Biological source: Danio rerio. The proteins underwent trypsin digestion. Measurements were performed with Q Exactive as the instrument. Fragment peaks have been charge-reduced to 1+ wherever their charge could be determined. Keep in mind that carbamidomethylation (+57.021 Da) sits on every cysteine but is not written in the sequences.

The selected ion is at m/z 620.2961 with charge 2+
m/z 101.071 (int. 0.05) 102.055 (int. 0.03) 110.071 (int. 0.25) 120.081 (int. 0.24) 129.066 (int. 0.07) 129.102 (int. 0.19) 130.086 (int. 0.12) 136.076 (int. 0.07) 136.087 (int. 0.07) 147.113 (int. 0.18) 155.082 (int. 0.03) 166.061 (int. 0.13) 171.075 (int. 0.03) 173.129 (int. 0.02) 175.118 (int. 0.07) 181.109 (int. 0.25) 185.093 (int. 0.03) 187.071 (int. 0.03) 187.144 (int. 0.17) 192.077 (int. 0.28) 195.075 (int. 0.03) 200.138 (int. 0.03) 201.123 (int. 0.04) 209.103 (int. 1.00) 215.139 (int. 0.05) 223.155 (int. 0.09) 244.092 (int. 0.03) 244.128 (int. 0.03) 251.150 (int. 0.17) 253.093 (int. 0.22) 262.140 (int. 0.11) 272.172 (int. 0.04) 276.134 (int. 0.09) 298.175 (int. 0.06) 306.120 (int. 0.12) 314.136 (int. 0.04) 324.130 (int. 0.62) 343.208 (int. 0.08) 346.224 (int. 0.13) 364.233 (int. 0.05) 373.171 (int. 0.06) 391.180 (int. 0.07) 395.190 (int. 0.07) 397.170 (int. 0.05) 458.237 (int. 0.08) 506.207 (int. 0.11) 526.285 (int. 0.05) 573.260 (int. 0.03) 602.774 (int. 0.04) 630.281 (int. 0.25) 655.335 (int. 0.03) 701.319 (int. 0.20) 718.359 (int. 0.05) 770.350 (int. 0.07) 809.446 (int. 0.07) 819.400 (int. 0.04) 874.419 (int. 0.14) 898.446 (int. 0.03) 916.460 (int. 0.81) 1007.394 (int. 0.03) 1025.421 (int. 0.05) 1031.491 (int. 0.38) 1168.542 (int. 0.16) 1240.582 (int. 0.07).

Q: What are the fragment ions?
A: 147.11 y1 | 262.14 y2 | 391.18 y3 | 506.21 y4 | 718.36 y6 | 819.40 y7 | 916.46 y8 | 1031.49 y9 | 1168.54 y10 | 209.10 b2 | 324.13 b3 | 129.10 y1-H2O | 130.09 y1-NH3 | 244.13 y2-H2O | 373.17 y3-H2O | 898.45 y8-H2O | 306.12 b3-H2O | 181.11 a2 | 173.13 TV-CO internal | 201.12 TV internal | 253.09 HD internal | 298.18 PTV internal | 314.14 DPT internal | 526.29 PTVLD internal | 102.06 Imm-E | 110.07 Imm-H

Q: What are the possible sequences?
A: AHDPTVLDEDK
Confidence: 0.99

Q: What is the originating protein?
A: Titin isoform X1 (ttn.2, A0AC58GHF7), residues 30678 to 30688.

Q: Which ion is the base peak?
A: m/z 209.103 is b2: the first 2 residues (AH), charge 1+.